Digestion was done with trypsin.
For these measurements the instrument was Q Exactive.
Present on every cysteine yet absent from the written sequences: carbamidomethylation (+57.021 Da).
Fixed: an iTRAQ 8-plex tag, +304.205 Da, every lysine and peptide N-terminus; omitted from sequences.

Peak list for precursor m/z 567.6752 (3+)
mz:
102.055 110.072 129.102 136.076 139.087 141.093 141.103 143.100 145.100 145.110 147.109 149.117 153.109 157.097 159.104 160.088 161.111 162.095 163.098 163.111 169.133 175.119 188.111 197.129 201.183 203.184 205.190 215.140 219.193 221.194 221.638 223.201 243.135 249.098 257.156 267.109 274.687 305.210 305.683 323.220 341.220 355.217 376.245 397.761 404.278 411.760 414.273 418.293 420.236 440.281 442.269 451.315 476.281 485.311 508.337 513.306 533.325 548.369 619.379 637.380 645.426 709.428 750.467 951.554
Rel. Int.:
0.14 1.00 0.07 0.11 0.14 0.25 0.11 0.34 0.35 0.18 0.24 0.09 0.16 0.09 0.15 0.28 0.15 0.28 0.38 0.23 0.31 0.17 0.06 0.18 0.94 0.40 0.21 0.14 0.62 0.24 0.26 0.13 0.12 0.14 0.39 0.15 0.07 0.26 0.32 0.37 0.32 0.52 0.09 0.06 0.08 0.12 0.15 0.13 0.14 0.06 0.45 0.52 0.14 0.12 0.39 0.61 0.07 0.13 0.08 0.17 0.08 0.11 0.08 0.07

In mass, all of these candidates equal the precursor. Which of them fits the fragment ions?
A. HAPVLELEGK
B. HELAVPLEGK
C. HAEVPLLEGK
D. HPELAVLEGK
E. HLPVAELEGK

The answer is A. b and y ions with a match: 14 for A, 8 for B, 10 for C, 8 for D and 10 for E.

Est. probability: 99%
Ion assignments: 110.072 = imm(H), 513.306 = b2+, 355.217 = b4++, 451.315 = y1+, 442.269 = b1+, 508.337 = y2+, 257.156 = b2++, 305.683 = b3++, 221.638 = b1++, 305.210 = tag ion, 637.380 = y3+, 414.273 = a1+, 476.281 = b6++, 102.055 = imm(E), 411.760 = b5++, 485.311 = a2+, 709.428 = b4+, 750.467 = y4+, 951.554 = b6+